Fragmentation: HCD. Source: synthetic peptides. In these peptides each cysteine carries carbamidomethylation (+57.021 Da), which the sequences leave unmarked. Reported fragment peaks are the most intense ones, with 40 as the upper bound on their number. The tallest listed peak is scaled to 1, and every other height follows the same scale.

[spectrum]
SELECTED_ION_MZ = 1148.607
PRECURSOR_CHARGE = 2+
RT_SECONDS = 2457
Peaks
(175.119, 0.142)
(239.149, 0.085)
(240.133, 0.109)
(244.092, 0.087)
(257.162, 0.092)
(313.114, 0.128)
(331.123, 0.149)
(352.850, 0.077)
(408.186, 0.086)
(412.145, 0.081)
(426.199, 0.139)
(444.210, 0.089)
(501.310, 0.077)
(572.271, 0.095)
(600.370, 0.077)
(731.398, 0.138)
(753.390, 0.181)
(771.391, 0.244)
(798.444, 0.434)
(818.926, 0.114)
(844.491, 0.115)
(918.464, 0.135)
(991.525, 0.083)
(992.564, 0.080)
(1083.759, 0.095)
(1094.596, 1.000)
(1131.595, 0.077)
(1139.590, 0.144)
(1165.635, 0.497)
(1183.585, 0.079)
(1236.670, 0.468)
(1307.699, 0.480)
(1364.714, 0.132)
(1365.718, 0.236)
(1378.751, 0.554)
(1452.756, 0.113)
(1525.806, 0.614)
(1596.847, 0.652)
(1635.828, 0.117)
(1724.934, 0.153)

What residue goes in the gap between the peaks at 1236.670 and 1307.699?
The distance between the peaks is 71.029, which fits the residue mass of alanine (A), 71.037.

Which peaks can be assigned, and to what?
y1	175.119
int. AAP	240.133
b2	244.092
int. QK	257.162
b3-H2O	313.114
b3	331.123
b4-H2O	426.199
b4	444.210
b5	572.271
b7-H2O	753.390
b7	771.391
y7	798.444
b8	918.464
y10	1094.596
b11	1131.595
precursor-H2O++	1139.590
y11	1165.635
y12	1236.670
y13	1307.699
y14	1378.751
y15	1525.806
y16	1596.847
b17-NH3	1635.828
y17	1724.934

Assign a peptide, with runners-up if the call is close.
ENSLQKAFAAAAPAQPGQVLER (99%)

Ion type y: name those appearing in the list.
y1, y7, y10, y11, y12, y13, y14, y15, y16 and y17.

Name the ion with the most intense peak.
The signal at m/z 1094.596 is annotated y10: the last 10 residues (PAQPGQVLER), charge 1+.